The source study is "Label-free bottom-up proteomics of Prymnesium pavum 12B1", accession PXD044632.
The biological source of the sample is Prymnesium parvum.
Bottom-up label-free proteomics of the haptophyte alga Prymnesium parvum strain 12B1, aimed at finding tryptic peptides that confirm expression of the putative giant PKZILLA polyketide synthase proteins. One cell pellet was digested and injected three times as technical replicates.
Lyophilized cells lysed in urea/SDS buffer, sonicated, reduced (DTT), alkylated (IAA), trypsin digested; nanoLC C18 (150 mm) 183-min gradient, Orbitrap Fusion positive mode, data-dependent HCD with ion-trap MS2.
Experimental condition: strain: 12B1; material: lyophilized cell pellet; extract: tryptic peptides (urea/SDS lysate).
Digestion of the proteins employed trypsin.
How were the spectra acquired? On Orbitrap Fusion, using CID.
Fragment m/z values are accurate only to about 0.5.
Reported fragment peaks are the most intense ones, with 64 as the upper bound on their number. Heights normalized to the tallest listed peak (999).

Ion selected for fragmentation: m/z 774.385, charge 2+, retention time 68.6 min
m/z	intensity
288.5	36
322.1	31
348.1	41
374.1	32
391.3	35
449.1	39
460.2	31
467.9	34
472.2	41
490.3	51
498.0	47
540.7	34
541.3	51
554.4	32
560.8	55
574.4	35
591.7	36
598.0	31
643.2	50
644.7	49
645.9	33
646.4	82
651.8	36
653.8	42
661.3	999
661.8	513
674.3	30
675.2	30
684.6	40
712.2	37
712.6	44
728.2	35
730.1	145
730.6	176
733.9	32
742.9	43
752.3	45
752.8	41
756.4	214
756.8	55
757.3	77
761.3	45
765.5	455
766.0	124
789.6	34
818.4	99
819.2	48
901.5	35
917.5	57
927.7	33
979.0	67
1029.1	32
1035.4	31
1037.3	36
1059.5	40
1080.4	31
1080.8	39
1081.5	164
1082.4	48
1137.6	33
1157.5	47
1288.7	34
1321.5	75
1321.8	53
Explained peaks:
m/z 374.1: y3-NH3
m/z 391.3: y3
m/z 472.2: y4-H2O
m/z 490.3: y4
m/z 646.4: y6
m/z 661.3: y13 2+
m/z 730.6: b7
m/z 761.3: y7
m/z 765.5: parent-H2O 2+
m/z 818.4: y8
m/z 1137.6: y11
m/z 1157.5: b12
Possible sequences:
1. LLPSSTMGDGVVSER, 99%
PTMs: none | Molecular formula: C64H110N18O24S | Calculated mass: 1546.7661 Da | Share of listed intensity explained: 40% | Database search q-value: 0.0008 | Species: Prymnesium parvum | Neutral mass: 1546.755 Da